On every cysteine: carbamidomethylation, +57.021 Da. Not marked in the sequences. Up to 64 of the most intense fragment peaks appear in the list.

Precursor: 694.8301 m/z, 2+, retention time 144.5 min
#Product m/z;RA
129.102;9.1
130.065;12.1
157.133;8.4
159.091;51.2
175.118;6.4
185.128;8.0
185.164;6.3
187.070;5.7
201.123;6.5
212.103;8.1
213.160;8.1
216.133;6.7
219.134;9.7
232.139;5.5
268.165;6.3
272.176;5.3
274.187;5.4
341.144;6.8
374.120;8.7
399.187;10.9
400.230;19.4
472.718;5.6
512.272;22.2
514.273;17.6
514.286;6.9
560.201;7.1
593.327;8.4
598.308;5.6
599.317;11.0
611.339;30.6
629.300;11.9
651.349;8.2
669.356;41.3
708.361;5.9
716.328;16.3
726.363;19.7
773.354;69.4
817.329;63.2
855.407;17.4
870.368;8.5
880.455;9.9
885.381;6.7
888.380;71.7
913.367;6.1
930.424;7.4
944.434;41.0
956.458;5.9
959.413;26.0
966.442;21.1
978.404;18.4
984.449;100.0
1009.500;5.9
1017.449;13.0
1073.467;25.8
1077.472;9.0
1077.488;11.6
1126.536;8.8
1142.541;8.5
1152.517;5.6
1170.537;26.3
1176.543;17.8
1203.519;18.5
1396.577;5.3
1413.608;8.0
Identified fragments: y1 +R 175.118; y2 +V 274.187; y8 944.434; y8++ 472.718; y9 +E 1073.467; b2 +AL 185.128; a2 157.133
Interpretation: ALMEPEEAEDVR
Confidence in the match: low, 45%
Close rivals: anything else (low, 55%)
Neutral mass: 1387.646 Da

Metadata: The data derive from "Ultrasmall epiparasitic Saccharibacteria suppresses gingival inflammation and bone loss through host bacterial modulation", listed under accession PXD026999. Sample: Schaalia odontolytica. Conditions of this sample: material: cell wall; medium: brain heart infusion (BHI) broth; time: 24 h growth; extract: mutanolysin-released cell wall proteins. Proteins were subjected to digestion with trypsin. Acquired on Orbitrap Fusion.